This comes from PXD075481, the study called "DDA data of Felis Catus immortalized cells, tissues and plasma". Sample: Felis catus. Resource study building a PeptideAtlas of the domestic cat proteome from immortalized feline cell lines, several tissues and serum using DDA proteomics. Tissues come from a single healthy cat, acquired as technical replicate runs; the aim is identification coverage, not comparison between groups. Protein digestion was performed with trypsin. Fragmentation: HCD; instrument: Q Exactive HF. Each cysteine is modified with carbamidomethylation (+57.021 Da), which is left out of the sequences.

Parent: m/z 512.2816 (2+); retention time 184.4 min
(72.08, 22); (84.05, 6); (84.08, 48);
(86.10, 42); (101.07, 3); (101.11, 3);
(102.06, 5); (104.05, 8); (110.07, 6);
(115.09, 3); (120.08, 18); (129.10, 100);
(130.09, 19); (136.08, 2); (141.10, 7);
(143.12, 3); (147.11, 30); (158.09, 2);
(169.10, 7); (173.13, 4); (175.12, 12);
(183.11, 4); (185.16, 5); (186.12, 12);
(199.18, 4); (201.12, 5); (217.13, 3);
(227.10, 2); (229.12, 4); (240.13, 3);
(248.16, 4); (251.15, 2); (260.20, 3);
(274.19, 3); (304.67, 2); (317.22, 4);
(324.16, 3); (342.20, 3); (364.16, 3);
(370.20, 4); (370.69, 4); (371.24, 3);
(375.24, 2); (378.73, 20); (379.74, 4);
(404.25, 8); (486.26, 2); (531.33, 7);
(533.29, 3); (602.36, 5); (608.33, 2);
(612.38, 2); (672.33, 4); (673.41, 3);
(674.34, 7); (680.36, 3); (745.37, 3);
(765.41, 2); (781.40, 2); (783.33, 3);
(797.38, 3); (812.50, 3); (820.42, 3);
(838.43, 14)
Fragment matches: 147.11 y1 +K, 260.20 y2 +L, 317.22 y3 +G, 404.25 y4 +S, 533.29 y5 +E, 680.36 y6 +F, 838.43 y8 +GT, 186.12 b2 +GK, 129.10 y1-H2O, 130.09 y1-NH3, 820.42 y8-H2O, 169.10 b2-NH3, 84.05 imm E-H2O, 84.08 imm K-NH3, 86.10 imm L/I, 101.11 imm K, 102.06 imm E, 120.08 imm F
Rank 1: GKGTFESGLK - firm, 99%
Mods: none | Elemental formula: C45H74N12O15 | Calculated mass: 1022.5397 Da | Matched intensity: 61% | Bonds covered: 7 of 9 | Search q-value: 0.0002 | Protein: Succinate--CoA ligase [ADP-forming] subunit beta, mitochondrial (SUCLA2, A0ABI7ZC75) | Protein positions: 111-120 | Protein's organism: Felis catus | Order taken from the database: G1-K2, G3-T4
Probably co-isolated: APVPASELVAAGVLSR [z=3] - 175.12 y1, 375.24 y3, 531.33 y5, 602.36 y6, 765.41 b8